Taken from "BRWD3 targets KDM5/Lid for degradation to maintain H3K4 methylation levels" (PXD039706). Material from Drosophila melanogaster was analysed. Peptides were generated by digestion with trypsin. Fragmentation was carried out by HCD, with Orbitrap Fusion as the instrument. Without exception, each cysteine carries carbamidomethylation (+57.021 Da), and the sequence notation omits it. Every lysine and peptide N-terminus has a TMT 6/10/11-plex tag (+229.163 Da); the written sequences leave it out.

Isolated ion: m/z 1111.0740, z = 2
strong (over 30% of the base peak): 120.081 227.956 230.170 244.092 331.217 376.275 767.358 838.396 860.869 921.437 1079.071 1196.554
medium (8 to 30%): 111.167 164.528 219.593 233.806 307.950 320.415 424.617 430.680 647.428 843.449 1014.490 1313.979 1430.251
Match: TFCEAM(+15.99)FQSLNLSAK
Est. probability: 0.90
Chemical formula: C92[13C]8H159N21[15N]2O29S2 | Error: +0.4 ppm | Matched intensity: 57% | Bond coverage: 5 of 14 | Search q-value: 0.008 | Protein: Myosin heavy chain 95F (jar, Q01989) | Organism: Drosophila melanogaster | Precursor neutral mass: 2220.133 Da
Annotation: 120.081 (imm(F)); 230.170 (tag ion); 331.217 (b1); 376.275 (y1); 647.428 (y4); 767.358 (b4); 838.396 (b5); 921.437 (b6-CH4SO); 1079.071 (p-CH4SO^2); 1196.554 (b8-CH4SO)